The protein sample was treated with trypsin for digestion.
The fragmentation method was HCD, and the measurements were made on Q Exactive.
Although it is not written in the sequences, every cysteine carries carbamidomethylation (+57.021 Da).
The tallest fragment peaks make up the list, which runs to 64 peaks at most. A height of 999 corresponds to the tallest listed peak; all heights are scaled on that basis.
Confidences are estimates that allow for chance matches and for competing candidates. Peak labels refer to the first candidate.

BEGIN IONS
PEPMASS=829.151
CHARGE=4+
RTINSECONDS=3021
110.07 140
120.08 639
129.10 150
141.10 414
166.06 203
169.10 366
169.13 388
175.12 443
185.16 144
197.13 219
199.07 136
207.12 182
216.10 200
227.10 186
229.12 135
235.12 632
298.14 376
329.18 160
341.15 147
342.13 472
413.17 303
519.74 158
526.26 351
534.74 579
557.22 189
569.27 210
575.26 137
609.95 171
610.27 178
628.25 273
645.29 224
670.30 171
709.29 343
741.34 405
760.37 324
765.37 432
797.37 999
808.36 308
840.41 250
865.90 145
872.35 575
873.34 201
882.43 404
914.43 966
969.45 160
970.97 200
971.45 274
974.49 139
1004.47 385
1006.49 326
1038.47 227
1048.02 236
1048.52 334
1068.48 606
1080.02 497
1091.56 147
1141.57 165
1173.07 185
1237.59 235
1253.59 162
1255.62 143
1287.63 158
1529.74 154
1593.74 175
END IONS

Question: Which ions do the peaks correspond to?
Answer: 175.12 (y1+ +R) | 709.29 (y6+) | 872.35 (y7+ +Y) | 1068.48 (y9+ +PV) | 534.74 (y9++) | 1253.59 (y11+ +GK) | 1593.74 (y14+ +PQD) | 797.37 (y14++) | 865.90 (y15++ +H) | 914.43 (y16++ +P) | 609.95 (y16+++) | 970.97 (y17++ +L) | 1006.49 (y18++ +A) | 1080.02 (y19++ +F) | 1173.07 (y21++ +SV) | 1237.59 (y22++ +E) | 169.10 (b2+ +AP) | 298.14 (b3+ +E) | 413.17 (b4+ +D) | 628.25 (b6+ +SQ) | 741.34 (b7+ +L) | 840.41 (b8+ +V) | 969.45 (b9+ +E) | 645.29 (y6-CH4SO+) | 808.36 (y7-CH4SO+) | 1004.47 (y9-CH4SO+) | 1529.74 (y14-CH4SO+) | 765.37 (y14-CH4SO++) | 882.43 (y16-CH4SO++) | 974.49 (y18-CH4SO++) | 1048.02 (y19-CH4SO++) | 1038.47 (b10-H2O+) | 141.10 (a2+) | 169.13 (int PV-CO) | 197.13 (int PV) | 207.12 (int PH-CO) | 216.10 (int SQ) | 227.10 (int PE) | 229.12 (int VE) | 235.12 (int PH) | 329.18 (int SQL) | 341.15 (int PQD) | 342.13 (int PED) | 526.26 (int PQDGK) | 557.22 (int PEDSQ) | 575.26 (int PHPQD) | 670.30 (int PEDSQL) | 110.07 (imm(H)) | 120.08 (imm(F)) | 1048.52 (y19-CH4SO++ iso1)

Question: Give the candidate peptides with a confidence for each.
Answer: APEDSQLVESVFALPHPQDGKPVYGM(+15.99)SQDR
Confidence in the match: 98%
Other possibilities: none